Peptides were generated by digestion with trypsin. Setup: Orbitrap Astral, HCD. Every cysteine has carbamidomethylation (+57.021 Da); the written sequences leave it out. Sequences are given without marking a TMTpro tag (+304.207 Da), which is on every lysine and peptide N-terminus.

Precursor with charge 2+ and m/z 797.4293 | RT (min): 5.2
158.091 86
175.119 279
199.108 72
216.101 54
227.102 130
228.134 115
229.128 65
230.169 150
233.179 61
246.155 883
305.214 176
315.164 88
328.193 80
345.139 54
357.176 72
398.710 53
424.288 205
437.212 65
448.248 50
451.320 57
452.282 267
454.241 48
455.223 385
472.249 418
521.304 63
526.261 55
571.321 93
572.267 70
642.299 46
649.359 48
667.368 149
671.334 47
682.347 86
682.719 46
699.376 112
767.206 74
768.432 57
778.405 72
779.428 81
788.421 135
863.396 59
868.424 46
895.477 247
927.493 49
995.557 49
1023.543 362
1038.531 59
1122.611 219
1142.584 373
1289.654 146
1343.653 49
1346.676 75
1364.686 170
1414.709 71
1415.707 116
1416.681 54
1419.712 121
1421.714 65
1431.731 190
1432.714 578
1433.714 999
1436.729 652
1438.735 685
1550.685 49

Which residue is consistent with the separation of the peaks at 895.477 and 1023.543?
gap=128.066; residue=glutamine (Q); residue mass=128.059

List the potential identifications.
#1 FSQEVQVPEAR [0.99]

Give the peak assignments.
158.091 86 y1-NH3
175.119 279 y1
199.108 72 internal-PE-CO
216.101 54 ?
227.102 130 internal-PE
228.134 115 internal-VQ
229.128 65 y2-NH3
230.169 150 ?
233.179 61 ?
246.155 883 y2
305.214 176 cleaved tag
315.164 88 ?
328.193 80 ?
345.139 54 internal-SQE
357.176 72 internal-QEV
398.710 53 ?
424.288 205 a1
437.212 65 ?
448.248 50 ?
451.320 57 ?
452.282 267 b1
454.241 48 y4-H2O
455.223 385 y4-NH3
472.249 418 y4
521.304 63 b2-H2O
526.261 55 ?
571.321 93 y5
572.267 70 ?
642.299 46 ?
649.359 48 b3-H2O
667.368 149 b3
671.334 47 ?
682.347 86 y6-NH3
682.719 46 ?
699.376 112 y6
767.206 74 ?
768.432 57 ?
778.405 72 b4-H2O
779.428 81 ?
788.421 135 precursor-H2O++
863.396 59 ?
868.424 46 ?
895.477 247 b5
927.493 49 y8
995.557 49 ?
1023.543 362 b6
1038.531 59 y9-NH3
1122.611 219 b7
1142.584 373 y10
1289.654 146 ?
1343.653 49 ?
1346.676 75 ?
1364.686 170 ?
1414.709 71 ?
1415.707 116 ?
1416.681 54 ?
1419.712 121 ?
1421.714 65 ?
1431.731 190 ?
1432.714 578 ?
1433.714 999 ?
1436.729 652 ?
1438.735 685 ?
1550.685 49 ?